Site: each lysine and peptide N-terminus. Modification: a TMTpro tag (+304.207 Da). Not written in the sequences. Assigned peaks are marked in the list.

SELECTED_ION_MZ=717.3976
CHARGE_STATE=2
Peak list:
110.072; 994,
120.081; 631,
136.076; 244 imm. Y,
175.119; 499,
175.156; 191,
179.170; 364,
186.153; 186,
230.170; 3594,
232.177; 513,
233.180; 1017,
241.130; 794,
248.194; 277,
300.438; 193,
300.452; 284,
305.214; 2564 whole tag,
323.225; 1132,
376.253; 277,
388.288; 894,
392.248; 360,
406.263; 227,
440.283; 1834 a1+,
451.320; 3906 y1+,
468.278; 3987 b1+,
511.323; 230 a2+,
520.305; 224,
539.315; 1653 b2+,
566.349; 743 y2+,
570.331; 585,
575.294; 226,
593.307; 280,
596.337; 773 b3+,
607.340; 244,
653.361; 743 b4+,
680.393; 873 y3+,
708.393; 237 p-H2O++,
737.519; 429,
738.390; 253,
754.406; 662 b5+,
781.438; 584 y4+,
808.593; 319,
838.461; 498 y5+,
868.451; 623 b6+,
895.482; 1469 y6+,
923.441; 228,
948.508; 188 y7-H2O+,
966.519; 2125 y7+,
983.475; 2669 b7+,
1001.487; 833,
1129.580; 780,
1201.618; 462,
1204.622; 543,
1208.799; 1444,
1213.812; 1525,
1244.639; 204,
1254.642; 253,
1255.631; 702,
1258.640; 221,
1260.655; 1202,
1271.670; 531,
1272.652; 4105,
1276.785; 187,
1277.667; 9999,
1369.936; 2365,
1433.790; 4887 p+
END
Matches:
- YAGGTNDK (confidence 0.99)
PTMs: only the fixed ones
Chemical formula: C50[13C]14H102N12[15N]4O20
Mass error: -0.1 ppm
Bonds covered: 7 of 7
Protein's organism: Homo sapiens

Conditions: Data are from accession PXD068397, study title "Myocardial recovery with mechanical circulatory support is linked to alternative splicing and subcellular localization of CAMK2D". Sample species: Homo sapiens. Digestion: trypsin. Data acquired on Q Exactive HF-X. Multiply charged fragments may be listed at their singly charged m/z, since the data were charge-deconvoluted.